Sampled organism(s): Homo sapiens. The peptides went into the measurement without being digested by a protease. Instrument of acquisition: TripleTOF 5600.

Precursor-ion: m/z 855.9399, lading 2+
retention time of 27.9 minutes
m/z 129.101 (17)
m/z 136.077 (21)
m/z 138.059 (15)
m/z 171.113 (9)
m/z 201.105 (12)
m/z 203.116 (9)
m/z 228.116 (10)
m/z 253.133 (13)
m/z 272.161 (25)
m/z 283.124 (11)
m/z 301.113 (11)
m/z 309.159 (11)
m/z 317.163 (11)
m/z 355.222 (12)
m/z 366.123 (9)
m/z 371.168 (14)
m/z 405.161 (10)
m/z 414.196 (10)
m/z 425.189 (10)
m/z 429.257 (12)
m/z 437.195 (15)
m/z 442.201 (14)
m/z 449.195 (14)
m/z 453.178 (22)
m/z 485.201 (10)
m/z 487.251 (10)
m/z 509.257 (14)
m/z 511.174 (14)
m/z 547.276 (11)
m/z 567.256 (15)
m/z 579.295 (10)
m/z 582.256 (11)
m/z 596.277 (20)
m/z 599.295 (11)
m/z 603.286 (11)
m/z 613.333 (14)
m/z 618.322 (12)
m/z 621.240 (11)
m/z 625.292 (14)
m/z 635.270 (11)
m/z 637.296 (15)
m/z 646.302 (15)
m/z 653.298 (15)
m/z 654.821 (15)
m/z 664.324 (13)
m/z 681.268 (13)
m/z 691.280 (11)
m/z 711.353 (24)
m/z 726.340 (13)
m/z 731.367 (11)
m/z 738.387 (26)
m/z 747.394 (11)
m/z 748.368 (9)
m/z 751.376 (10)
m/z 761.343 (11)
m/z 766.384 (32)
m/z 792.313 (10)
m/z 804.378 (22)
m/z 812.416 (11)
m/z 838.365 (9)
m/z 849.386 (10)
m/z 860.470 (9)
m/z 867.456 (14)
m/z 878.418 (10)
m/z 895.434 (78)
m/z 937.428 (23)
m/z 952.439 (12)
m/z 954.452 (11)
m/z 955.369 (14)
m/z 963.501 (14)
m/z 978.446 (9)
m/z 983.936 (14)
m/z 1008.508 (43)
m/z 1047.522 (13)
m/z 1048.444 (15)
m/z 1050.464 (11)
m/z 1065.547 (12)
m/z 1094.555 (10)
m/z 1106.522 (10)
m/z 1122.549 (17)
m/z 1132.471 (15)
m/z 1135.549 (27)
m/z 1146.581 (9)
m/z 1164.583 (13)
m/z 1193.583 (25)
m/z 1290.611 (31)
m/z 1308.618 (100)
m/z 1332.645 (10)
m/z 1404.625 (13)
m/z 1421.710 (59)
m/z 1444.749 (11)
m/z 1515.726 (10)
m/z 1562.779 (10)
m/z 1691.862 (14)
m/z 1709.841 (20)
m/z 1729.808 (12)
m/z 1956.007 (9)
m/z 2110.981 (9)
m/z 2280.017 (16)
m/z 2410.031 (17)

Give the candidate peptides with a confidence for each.
1. GSLNSHGLELNADILGT, 0.99

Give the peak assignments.
y3-H2O+ (272.161), internal NAD (301.113), internal LNAD (414.196), b6+ (596.277), y12-NH3++ (618.322), b13-NH3++ (646.302), b7+ (653.298), b14++ (711.353), a8+ (738.387), b8-H2O+ (748.368), b8+ (766.384), b9+ (895.434), b10+ (1008.508), a11+ (1094.555), b11+ (1122.549), b12+ (1193.583), b13-H2O+ (1290.611), b13+ (1308.618), b14+ (1421.710)

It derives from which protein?
Apolipoprotein B-100 (APOB, P04114), residues 1617 to 1633.

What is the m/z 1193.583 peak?
The ion at m/z 1193.583 is b12+, corresponding to the first 12 residues (GSLNSHGLELNA), charge 1+.

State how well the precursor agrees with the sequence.
Computed m/z 855.9365, giving +4.0 ppm error.